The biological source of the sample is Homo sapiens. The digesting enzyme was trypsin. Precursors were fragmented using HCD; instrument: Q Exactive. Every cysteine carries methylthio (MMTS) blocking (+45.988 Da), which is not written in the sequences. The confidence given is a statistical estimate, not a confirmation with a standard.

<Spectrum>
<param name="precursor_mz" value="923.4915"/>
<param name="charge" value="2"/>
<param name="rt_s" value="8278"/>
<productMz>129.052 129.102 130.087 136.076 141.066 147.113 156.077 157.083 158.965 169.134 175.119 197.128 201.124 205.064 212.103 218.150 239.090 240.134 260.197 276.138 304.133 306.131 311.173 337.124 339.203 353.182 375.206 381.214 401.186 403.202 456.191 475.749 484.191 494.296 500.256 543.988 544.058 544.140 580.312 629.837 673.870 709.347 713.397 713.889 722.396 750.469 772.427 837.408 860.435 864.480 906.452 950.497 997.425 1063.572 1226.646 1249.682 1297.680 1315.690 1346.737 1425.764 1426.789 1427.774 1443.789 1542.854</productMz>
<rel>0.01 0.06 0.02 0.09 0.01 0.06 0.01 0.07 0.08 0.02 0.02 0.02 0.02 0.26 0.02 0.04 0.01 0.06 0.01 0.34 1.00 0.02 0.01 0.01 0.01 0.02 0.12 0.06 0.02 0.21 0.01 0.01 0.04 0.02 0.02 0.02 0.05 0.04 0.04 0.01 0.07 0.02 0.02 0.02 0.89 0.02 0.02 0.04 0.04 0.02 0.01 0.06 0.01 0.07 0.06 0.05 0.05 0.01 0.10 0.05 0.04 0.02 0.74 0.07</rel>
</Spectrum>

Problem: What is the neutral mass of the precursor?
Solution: With 1.00728 as the proton mass, (m/z − 1.00728) × 2 = 1844.968 Da.

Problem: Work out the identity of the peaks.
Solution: 147.113 y(1) | 218.150 y(2) | 381.214 y(3) | 494.296 y(4) | 864.480 y(7) | 1249.682 y(11) | 1346.737 y(12) | 673.870 y(12)^2 | 1443.789 y(13) | 722.396 y(13)^2 | 1542.854 y(14) | 205.064 b(2) | 304.133 b(3) | 403.202 b(4) | 500.256 b(5) | 129.102 y(1)-H2O | 130.087 y(1)-NH3 | 201.124 y(2)-NH3 | 1425.764 y(13)-H2O | 713.397 y(13)-H2O^2 | 713.889 y(13)-NH3^2 | 141.066 b(2)-CH4SO | 240.134 b(3)-CH4SO | 339.203 b(4)-CH4SO | 276.138 a(3) | 375.206 a(4) | 169.134 int VP-CO | 197.128 int VP | 353.182 int PPGT | 580.312 int PPGTQV | 136.076 immonium Y

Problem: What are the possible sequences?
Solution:
* M[Oxidation]GVVPPGTQVEQLLYAK: high

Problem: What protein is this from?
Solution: Sideroflexin-2 (SFXN2, Q96NB2), residues 55 to 71.

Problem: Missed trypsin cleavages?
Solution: Missed cleavages: none.

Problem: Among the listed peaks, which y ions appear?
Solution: y1, y2, y3, y4, y7, y11, y12, y13 and y14.